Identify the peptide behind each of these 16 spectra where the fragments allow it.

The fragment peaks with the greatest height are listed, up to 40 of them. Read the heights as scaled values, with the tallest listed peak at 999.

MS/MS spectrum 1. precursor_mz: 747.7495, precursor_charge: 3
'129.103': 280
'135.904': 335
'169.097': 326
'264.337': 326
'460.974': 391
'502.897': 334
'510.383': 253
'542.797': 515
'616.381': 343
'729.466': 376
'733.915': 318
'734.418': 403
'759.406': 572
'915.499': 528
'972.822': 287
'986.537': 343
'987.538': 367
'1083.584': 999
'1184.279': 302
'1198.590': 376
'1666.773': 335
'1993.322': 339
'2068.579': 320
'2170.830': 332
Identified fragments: y7 (759.406), y9 (915.499), y10 (986.537), y11 (1083.584), b5 (616.381), b6 (729.466), y1-H2O (129.103), y10 iso1 (987.538)
Call: KLNLFIGASVDPAGVT[Dehydrated]MIDAVK
Est. probability: 0.20
Other contenders: KLNLFIGASVDPAGVTMID[Dehydrated]AVK (prob. 0.15)
Positional isomers that this scan does not fully resolve.

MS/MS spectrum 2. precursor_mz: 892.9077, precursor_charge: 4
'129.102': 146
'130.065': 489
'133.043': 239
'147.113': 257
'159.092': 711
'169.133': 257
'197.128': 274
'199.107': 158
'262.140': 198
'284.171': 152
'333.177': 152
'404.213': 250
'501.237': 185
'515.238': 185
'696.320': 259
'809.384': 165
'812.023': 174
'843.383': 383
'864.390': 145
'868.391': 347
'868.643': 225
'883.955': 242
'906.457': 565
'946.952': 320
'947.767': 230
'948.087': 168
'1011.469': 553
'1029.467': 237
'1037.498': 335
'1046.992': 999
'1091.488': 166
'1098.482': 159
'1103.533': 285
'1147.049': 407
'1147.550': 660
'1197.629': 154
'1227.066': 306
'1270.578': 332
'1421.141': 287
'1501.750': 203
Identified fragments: y1 (147.113), y2 (262.140), y3 (333.177), y4 (404.213), y6 (696.320), y8 (906.457), y9 (1037.498), y15²⁺ (946.952), y16²⁺ (1011.469), y17²⁺ (1046.992), y18²⁺ (1103.533), y19²⁺ (1147.049), y20²⁺ (1227.066), y21²⁺ (1270.578), b2 (197.128), b9 (843.383), b10 (1029.467), y1-H2O (129.102), b11-H2O (1098.482), a2 (169.133), internal PT (199.107), imm. C(cam) (133.043), imm. W (159.092), y19²⁺ iso1 (1147.550)
Call: VPTSNTEGGWSC[Carbamidomethyl]SLAEYIRH[Carbamidomethyl]NDMPIYEAADK
Est. probability: 0.55
Other contenders: VPTSNTEGGWSC[Carbamidomethyl]SLAEYIRHND[Carbamidomethyl]MPIYEAADK (prob. 0.10)
Positional isomers that this scan does not fully resolve.

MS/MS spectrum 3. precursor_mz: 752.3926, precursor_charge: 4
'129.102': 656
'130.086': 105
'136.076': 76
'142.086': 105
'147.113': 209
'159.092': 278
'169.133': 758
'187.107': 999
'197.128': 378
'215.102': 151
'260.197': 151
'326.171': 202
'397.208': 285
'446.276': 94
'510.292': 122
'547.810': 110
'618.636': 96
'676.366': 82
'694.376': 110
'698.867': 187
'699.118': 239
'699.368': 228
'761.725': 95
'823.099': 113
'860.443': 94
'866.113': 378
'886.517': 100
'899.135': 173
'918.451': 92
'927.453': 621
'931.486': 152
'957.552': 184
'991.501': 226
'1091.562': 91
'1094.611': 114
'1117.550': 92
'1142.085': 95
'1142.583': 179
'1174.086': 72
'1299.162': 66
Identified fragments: y1 (147.113), y2 (260.197), y3 (446.276), y7 (886.517), y8 (957.552), y9 (1094.611), y9²⁺ (547.810), y15²⁺ (927.453), y15³⁺ (618.636), y16²⁺ (991.501), y18²⁺ (1091.562), y19²⁺ (1142.085), y19³⁺ (761.725), y21³⁺ (823.099), y22³⁺ (866.113), y23³⁺ (899.135), y24³⁺ (931.486), b2 (215.102), y1-H2O (129.102), y1-NH3 (130.086), y15-H2O²⁺ (918.451), b13-NH3²⁺ (698.867), a2 (187.107), internal VP-CO (169.133), internal VP (197.128), internal PVE (326.171), internal PVEA (397.208), internal PVEAL (510.292), imm. Y (136.076), imm. W (159.092), b13-NH3²⁺ iso1 (699.368), y19²⁺ iso1 (1142.583)
Call: DVPVEALTTVKPYC[Carbamidomethyl]N[Ammonia-loss]EIHAQAQLWLK
Est. probability: 0.70

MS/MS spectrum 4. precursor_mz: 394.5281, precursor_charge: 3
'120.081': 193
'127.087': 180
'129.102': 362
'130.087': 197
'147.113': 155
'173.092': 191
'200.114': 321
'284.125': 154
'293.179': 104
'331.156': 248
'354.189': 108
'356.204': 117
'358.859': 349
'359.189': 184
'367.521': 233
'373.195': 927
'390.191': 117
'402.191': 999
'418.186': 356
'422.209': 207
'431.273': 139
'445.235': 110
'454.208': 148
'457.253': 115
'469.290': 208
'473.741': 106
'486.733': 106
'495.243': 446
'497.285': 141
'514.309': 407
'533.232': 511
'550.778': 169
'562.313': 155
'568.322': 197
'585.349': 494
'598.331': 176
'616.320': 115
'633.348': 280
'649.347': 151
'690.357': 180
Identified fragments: y1 (147.113), y3 (431.273), y4 (562.313), y5 (633.348), b1 (200.114), b2 (331.156), b3 (402.191), b7²⁺ (454.208), y1-H2O (129.102), y1-NH3 (130.087), y5-NH3 (616.320), precursor-CH4SO³⁺ (373.195), internal AMR (359.189)
Call: [Carbamyl]-RMAM[Oxidation]AMRQK
Est. probability: 0.60
Other contenders: [Carbamyl]-RMAMAM[Oxidation]RQK (prob. 0.25)
Positional isomers that this scan does not fully resolve.

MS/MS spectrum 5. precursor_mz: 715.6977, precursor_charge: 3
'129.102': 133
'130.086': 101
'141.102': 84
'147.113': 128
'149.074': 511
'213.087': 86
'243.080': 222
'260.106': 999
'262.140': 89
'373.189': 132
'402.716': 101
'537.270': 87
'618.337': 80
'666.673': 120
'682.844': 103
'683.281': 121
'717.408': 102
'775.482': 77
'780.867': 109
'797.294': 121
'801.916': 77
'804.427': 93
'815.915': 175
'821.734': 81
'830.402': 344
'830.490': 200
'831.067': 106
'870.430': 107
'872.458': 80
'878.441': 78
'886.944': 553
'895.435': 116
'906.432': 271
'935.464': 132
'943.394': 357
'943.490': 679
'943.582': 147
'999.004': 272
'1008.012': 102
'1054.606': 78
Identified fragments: y1 (147.113), y2 (262.140), y5 (683.281), y7 (943.394), y11²⁺ (780.867), y12²⁺ (830.402), y13²⁺ (886.944), y14²⁺ (943.490), b2 (260.106), b3 (373.189), y1-H2O (129.102), y1-NH3 (130.086), y15-NH3²⁺ (999.004), b2-NH3 (243.080), internal E[Carbamidomethyl]RFK (618.337), internal PYC[Carbamidomethyl]NFD (797.294)
Call: MQILVE[Carbamidomethyl]RFKPYC[Carbamidomethyl]NFDK
Est. probability: 0.20
Other contenders: MQILVERFK[Carbamidomethyl]PYC[Carbamidomethyl]NFDK (prob. 0.20)
Positional isomers that this scan does not fully resolve.

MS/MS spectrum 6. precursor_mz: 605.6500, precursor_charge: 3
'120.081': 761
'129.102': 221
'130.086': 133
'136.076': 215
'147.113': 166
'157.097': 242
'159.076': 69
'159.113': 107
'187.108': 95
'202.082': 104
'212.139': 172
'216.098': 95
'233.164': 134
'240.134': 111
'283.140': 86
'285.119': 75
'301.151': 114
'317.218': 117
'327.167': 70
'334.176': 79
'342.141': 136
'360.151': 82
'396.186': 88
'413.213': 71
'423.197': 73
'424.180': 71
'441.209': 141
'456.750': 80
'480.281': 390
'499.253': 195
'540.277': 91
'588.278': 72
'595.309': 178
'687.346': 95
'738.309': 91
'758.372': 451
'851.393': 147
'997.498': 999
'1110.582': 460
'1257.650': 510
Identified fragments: y1 (147.113), y3 (317.218), y3²⁺ (159.113), y4 (480.281), y5 (595.309), y6 (758.372), y9 (997.498), y9²⁺ (499.253), y10 (1110.582), y11 (1257.650), b2 (157.097), y1-NH3 (130.086), b3-H2O (240.134), b5-H2O (441.209), b6-H2O (540.277), b7-H2O (687.346), a2 (129.102), internal GT (159.076), internal SV (187.108), internal NS (202.082), internal TN (216.098), internal NSV-H2O (283.140), internal NSV (301.151), internal SVF (334.176), internal GTNS (360.151), imm. F (120.081), imm. Y (136.076)
Call: VGTNSVFLGT[Dehydrated]VYDYGIK
Est. probability: 0.85
Modified residues: dehydration on T10
Formula: C85H127N19O25
Mass error: +1.7 ppm

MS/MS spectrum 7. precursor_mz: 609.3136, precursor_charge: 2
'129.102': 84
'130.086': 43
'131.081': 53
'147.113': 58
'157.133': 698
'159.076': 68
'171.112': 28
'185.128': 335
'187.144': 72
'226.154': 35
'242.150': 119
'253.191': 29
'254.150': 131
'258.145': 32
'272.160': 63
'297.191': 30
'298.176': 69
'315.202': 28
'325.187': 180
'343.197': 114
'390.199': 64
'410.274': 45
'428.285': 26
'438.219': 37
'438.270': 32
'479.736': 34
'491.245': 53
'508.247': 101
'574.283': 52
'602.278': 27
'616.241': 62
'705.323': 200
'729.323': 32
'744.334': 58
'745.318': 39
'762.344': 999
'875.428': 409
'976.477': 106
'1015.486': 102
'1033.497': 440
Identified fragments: y1 (147.113), y3 (390.199), y4 (491.245), y5 (574.283), y6 (705.323), y7 (762.344), y8 (875.428), y8²⁺ (438.219), y9 (976.477), y10 (1033.497), b2 (185.128), b3 (242.150), b4 (343.197), y1-H2O (129.102), y1-NH3 (130.086), y2-H2O (258.145), y7-H2O (744.334), y7-NH3 (745.318), y9-H2O²⁺ (479.736), y10-H2O (1015.486), y10-H2O²⁺ (508.247), b4-H2O (325.187), b5-H2O (438.270), a2 (157.133), a4 (315.202), internal GT-CO (131.081), internal GT (159.076), internal LG (171.112), internal LGT-H2O (254.150), internal LGT (272.160)
Call: ALGTLGMT[Dehydrated]TNEK
Est. probability: 0.85
Modified residues: dehydration on T8
Formula: C51H88N14O18S
Mass error: +0.4 ppm

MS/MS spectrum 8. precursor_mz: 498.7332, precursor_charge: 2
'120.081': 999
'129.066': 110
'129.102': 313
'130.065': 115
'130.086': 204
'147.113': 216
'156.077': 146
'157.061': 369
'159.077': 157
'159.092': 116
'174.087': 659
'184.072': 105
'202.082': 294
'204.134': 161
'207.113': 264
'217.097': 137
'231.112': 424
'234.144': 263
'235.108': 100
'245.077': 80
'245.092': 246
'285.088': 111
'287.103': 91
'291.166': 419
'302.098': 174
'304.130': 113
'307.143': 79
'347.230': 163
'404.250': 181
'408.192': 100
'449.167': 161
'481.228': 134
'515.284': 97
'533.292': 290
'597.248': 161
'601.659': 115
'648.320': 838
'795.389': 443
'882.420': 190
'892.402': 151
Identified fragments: y1 (147.113), y2 (234.144), y3 (347.230), y4 (533.292), y5 (648.320), y6 (795.389), y7 (882.420), b2 (202.082), y1-H2O (129.102), y1-NH3 (130.086), y4-H2O (515.284), b2-H2O (184.072), a2 (174.087), internal SF-CO (207.113), internal SF-H2O (217.097), internal SF (235.108), internal DE[Carbamidomethyl] (302.098), internal FDE[Carbamidomethyl] (449.167), imm. F (120.081)
Call: NSFDE[Carbamidomethyl]LSK
Est. probability: 0.70

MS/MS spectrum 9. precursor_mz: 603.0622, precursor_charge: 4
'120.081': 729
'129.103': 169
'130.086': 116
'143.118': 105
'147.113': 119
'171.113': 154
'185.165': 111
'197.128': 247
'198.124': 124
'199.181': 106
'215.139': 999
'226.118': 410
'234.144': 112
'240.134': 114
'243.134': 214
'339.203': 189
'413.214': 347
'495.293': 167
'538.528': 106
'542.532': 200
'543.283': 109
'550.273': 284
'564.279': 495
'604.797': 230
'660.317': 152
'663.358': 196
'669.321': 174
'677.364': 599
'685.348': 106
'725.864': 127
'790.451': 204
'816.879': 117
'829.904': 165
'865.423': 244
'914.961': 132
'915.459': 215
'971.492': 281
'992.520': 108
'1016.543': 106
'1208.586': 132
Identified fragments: no assignments
Call: unknown

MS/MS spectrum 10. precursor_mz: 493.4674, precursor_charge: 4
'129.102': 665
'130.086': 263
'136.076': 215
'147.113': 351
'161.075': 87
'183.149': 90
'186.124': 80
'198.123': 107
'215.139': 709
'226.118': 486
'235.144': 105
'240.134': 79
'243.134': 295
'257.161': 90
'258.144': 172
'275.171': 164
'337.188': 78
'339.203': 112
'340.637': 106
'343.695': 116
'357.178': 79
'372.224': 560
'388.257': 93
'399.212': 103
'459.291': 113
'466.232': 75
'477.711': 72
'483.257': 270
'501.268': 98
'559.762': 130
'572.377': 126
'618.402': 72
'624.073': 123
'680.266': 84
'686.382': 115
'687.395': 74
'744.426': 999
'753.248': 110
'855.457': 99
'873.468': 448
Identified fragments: y1 (147.113), y2 (275.171), y3 (372.224), y4 (501.268), y6 (686.382), y6²⁺ (343.695), y10²⁺ (559.762), b3 (339.203), y1-H2O (129.102), y1-NH3 (130.086), y2-H2O (257.161), y2-NH3 (258.144), y4-H2O (483.257), y7-H2O²⁺ (399.212), a2 (183.149)
Call: LPQMETEGMDEGKEPQK plus an aluminium ion in place of three protons (+23.958 Da), site not determined
Est. probability: 0.40

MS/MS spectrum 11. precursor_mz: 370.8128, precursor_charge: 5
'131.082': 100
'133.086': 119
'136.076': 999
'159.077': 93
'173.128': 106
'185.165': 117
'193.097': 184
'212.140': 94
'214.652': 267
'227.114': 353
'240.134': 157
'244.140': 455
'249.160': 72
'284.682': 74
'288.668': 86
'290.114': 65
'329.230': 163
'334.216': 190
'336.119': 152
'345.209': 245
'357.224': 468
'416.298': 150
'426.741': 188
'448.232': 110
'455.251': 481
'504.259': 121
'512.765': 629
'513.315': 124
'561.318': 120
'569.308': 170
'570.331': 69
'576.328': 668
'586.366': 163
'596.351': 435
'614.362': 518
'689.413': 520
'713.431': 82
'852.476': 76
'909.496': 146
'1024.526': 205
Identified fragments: y3 (416.298), y4 (576.328), y4²⁺ (288.668), y5 (689.413), y5²⁺ (345.209), y6 (852.476), y6²⁺ (426.741), y7 (909.496), y7²⁺ (455.251), y8 (1024.526), y8²⁺ (512.765), y9²⁺ (569.308), b2 (244.140), b3 (357.224), b5 (513.315), b6 (614.362), b7 (713.431), b2-NH3 (227.114), b6-H2O (596.351), a3 (329.230), a6 (586.366), internal GT-CO (131.082), internal GT (159.077), internal N[Deamidated]GY (336.119), imm. Y (136.076)
Call: SRLVGTVLN[Deamidated]GYLC[Carbamidomethyl]LRK
Est. probability: 0.90
Modified residues: deamidation on N9 and carbamidomethylation on C13
Formula: C81H140N24O23S
Mass error: +1.7 ppm

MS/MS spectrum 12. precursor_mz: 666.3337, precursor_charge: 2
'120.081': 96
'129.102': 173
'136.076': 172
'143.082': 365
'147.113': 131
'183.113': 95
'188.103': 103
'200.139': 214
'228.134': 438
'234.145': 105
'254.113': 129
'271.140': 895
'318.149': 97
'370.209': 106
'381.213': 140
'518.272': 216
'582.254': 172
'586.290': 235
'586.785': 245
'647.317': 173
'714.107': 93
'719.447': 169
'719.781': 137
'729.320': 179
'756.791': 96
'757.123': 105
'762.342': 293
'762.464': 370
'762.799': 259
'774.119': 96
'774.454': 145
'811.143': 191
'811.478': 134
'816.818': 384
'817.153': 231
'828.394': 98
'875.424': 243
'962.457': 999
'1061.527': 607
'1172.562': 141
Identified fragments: y1 (147.113), y2 (234.145), y3 (381.213), y4 (518.272), y5 (647.317), y6 (762.342), y7 (875.424), y8 (962.457), y9 (1061.527), b1 (143.082), b2 (271.140), b3 (370.209), y1-H2O (129.102), y10-NH3 (1172.562), y10-H2O²⁺ (586.290), y10-NH3²⁺ (586.785), b2-NH3 (254.113), internal QV-CO (200.139), internal QV (228.134), imm. F (120.081)
Call: [Carbamyl]-VQVSLDEHFSK
Est. probability: 0.80

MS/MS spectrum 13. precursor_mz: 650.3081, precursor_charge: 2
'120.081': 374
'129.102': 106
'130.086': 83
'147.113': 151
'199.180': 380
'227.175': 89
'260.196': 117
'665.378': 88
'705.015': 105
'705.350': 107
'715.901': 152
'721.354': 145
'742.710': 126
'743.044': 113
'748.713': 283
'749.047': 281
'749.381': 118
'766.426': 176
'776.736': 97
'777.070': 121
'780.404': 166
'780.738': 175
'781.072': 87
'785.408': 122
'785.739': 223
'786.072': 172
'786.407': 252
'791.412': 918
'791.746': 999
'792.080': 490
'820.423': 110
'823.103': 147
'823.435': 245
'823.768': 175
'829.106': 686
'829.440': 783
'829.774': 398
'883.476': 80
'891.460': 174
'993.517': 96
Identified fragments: y1 (147.113), y6 (721.354), y7 (820.423), y8 (891.460), y1-H2O (129.102), y1-NH3 (130.086), imm. F (120.081)
Call: [Carbamyl]-AFM[Oxidation]AVC[Carbamidomethyl]IETAK
Est. probability: 0.35

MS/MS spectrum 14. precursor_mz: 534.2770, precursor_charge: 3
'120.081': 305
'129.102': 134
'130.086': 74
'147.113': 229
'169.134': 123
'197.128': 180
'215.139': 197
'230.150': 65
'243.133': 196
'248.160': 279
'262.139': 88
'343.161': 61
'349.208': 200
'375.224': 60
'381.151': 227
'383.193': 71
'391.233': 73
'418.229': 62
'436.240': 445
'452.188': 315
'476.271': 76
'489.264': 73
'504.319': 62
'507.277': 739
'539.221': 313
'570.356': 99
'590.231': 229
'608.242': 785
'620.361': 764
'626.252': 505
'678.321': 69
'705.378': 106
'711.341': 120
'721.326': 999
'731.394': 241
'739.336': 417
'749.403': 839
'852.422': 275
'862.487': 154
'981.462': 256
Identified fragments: y1 (147.113), y2 (248.160), y3 (349.208), y4 (436.240), y5 (507.277), y6 (620.361), y7 (749.403), y8 (862.487), b3 (381.151), b4 (452.188), b5 (539.221), b6 (626.252), b7 (739.336), b8 (852.422), b9 (981.462), y1-H2O (129.102), y1-NH3 (130.086), y2-H2O (230.150), y4-H2O (418.229), y5-H2O (489.264), y7-H2O (731.394), b6-H2O (608.242), b7-H2O (721.326), a7 (711.341), internal LE-CO (215.139), internal LE (243.133)
Call: [Carbamyl]-AEHASSLLELASTTK
Est. probability: 0.85
Modified residues: carbamylation on the N-terminus
Formula: C67H113N19O26
Mass error: -0.8 ppm

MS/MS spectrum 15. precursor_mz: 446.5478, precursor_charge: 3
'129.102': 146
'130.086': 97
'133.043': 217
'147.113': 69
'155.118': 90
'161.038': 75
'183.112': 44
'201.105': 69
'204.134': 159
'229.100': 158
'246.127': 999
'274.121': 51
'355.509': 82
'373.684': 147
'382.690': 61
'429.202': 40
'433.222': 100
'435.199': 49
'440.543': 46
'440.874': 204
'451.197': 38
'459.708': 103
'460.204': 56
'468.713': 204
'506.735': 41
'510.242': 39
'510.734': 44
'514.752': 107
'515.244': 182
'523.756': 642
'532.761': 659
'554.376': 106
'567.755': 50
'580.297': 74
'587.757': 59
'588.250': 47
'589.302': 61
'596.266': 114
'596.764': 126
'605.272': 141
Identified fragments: y1 (147.113), y2 (204.134), y10²⁺ (532.761), y10³⁺ (355.509), y11²⁺ (589.302), b2 (274.121), b9²⁺ (510.734), b10²⁺ (567.755), b11²⁺ (596.266), y1-H2O (129.102), y1-NH3 (130.086), y10-H2O²⁺ (523.756), y11-H2O²⁺ (580.297), b11-NH3²⁺ (587.757), a1 (133.043), a2 (246.127), precursor-H2O³⁺ (440.543), precursor-NH3³⁺ (440.874), b11²⁺ iso1 (596.764)
Call: C[Carbamidomethyl]LPIRGIDGNGK, carrying a calcium ion in place of two protons (+37.947 Da) at an undetermined site
Est. probability: 0.40

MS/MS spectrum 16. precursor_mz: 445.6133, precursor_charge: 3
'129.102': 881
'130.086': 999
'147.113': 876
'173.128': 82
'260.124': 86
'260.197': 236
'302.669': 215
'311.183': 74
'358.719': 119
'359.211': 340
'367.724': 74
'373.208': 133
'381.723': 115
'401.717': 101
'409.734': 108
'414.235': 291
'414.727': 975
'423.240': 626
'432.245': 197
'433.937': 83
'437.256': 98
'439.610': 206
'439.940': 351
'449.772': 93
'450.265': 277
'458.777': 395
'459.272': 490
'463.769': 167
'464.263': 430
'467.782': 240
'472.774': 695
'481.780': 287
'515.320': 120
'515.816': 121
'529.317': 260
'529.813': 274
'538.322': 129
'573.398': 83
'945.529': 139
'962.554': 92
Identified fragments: y1 (147.113), y2 (260.197), y5 (573.398), b6²⁺ (381.723), b7²⁺ (432.245), b8 (962.554), b8²⁺ (481.780), b9²⁺ (538.322), y1-H2O (129.102), y1-NH3 (130.086), b4-NH3²⁺ (260.124), b6-NH3²⁺ (373.208), b7-H2O²⁺ (423.240), b8-NH3 (945.529), b8-H2O²⁺ (472.774), b9-H2O²⁺ (529.317), b9-NH3²⁺ (529.813), precursor-H2O³⁺ (439.610), precursor-NH3³⁺ (439.940)
Call: QGRH[Carbamidomethyl]LLTVLLK
Est. probability: 0.65

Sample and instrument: Proteolytic enzyme: trypsin. These are HCD spectra acquired on Orbitrap Exploris 480.